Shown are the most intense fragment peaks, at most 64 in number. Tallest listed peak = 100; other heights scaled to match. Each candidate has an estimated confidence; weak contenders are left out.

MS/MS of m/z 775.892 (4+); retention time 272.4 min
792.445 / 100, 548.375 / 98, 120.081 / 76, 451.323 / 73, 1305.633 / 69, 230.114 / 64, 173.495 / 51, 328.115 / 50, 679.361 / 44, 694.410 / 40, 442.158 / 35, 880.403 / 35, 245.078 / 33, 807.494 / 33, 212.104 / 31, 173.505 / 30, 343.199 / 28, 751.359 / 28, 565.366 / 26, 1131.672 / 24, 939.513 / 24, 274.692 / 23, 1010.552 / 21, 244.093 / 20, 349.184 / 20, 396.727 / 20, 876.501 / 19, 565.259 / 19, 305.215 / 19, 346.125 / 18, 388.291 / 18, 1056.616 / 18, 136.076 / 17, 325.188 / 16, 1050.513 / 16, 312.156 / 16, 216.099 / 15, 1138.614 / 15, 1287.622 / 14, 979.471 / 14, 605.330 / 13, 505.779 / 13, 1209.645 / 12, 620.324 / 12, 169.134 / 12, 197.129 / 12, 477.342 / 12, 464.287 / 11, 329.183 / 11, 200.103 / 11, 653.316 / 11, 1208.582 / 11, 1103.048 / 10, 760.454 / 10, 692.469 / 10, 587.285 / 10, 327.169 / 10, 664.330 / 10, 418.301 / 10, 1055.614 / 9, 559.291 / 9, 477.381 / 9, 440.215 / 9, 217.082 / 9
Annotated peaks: [(349.184, "y3 +SSR"), (565.259, "y5 +TD"), (664.330, "y6 +V"), (751.359, "y7 +S"), (880.403, "y8 +E"), (979.471, "y9 +V"), (1050.513, "y10 +A"), (1208.582, "y12 +GT"), (1305.633, "y13 +P"), (653.316, "y13++"), (679.361, "b4"), (792.445, "b5 +L"), (939.513, "b6 +F"), (1010.552, "b7 +A"), (1138.614, "b8 +Q"), (1209.645, "b9 +A"), (1287.622, "y13-H2O"), (212.104, "GTA-H2O internal"), (230.114, "GTA internal"), (312.156, "PVD internal"), (327.169, "PGTA internal"), (329.183, "GTAV internal"), (440.215, "PVDQ internal"), (587.285, "PVDQF internal"), (120.081, "imm F"), (305.215, "intact tag")]
Top candidate: [TMTpro]-TSGELFAQAPVDQFPGTAVESVTDSSR [99%]
Molecular formula: C128[13C]7H211N33[15N]2O48
Theoretical neutral mass: 3099.5321 Da
Backbone bonds with an ion: 15 of 26
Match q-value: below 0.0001
From protein: Adaptin ear-binding coat-associated protein 2 (Necap2, Q9D1J1)
Position in protein: 63-89
Organism: Mus musculus
Stretches of unproven order: T1-E4, P10-F14, G16-T17, T23-D24, S25-R27

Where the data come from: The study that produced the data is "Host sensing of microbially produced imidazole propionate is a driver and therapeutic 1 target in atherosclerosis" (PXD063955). The material is from Mus musculus. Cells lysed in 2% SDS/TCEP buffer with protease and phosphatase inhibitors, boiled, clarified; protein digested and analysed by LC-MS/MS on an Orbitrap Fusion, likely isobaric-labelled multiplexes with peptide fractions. Proteolysis: trypsin. Instrument: Orbitrap Fusion, HCD.